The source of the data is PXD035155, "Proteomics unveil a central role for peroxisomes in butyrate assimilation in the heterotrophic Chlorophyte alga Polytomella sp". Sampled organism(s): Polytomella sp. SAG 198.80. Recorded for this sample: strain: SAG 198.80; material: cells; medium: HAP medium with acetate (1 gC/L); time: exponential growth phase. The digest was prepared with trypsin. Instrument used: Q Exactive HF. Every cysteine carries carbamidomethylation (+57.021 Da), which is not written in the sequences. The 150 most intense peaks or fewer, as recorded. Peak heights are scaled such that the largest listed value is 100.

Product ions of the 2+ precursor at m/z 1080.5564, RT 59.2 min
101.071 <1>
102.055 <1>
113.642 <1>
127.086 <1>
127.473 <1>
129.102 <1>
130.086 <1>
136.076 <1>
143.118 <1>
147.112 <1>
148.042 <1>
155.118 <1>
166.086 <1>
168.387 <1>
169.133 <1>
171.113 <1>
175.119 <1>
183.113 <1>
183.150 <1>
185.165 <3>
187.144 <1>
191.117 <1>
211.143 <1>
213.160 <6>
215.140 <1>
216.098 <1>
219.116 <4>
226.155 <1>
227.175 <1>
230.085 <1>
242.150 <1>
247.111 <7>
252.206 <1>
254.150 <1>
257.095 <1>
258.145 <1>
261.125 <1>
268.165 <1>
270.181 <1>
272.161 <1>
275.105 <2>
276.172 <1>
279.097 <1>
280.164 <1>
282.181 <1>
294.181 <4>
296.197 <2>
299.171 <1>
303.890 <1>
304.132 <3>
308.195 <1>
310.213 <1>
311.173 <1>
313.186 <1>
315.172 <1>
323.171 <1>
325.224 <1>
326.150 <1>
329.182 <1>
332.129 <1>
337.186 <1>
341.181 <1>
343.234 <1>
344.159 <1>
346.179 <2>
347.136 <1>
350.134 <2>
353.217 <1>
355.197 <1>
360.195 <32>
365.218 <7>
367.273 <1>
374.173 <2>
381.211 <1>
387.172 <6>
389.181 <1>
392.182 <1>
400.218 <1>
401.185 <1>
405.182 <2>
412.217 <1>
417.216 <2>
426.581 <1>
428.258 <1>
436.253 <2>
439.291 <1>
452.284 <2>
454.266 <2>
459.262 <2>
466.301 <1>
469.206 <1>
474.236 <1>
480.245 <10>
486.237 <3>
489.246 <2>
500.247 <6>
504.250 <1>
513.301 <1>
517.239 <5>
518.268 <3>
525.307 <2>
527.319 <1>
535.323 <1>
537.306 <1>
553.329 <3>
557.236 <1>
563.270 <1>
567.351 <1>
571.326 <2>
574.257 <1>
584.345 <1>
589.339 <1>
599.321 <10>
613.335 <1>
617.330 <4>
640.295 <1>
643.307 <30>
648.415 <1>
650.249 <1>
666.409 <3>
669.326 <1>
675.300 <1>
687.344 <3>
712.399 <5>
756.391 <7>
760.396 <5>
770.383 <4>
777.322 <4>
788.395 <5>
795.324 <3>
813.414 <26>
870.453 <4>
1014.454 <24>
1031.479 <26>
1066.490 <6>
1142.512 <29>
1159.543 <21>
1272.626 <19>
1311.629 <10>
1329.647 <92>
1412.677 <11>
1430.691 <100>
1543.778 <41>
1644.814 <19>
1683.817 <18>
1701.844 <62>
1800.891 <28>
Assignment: IVM[+15.9949]VGTLTGLQW[+31.9898]GIYDAFK
Match confidence: 90%
Lower-ranked matches: none
Mods: oxidation on M3 and dioxidation on W12; Molecular formula: C100H154N22O29S; Error: +0.4 ppm; Explained intensity: 81%; Observed mass: 2159.098 Da; Order taken from the database: I1-V2
Fragment assignments: y1 (147.112), y2 (294.181), y3 (365.218), y4 (480.245), y5 (643.307), y6 (756.391), y7 (813.414), y8 (1031.479), y9 (1159.543), y10 (1272.626), y11 (1329.647), y12 (1430.691), y13 (1543.778), y14 (1644.814), y15 (1701.844), b2 (213.160), b3 (360.195), b4 (459.262), b6 (617.330), y1-H2O (129.102), y1-NH3 (130.086), y2-H2O (276.172), y8-NH3 (1014.454), y9-NH3 (1142.512), y11-H2O (1311.629), y12-H2O (1412.677), b3-CH4SO (296.197), b5-CH4SO (452.284), b6-H2O (599.321), b7-H2O (712.399), a2 (185.165), a6 (589.339), internal GL-CO (143.118), internal GL (171.113), internal TL-CO (187.144), internal TL (215.140), internal VM[+15.9949]-CO (219.116), internal LQ (242.150), internal VM[+15.9949] (247.111), internal GTL-H2O (254.150), internal VGT (258.145), internal GTL (272.161), internal YD (279.097), internal GLQ (299.171), internal M[+15.9949]VG (304.132), internal VM[+15.9949]V (346.179), internal QW[+31.9898] (347.136), internal YDA (350.134), internal W[+31.9898]GI (389.181), internal IYD (392.182), internal TGLQ (400.218), internal M[+15.9949]VGT (405.182), internal GLQW[+31.9898] (517.239), Q immonium (101.071), Y immonium (136.076)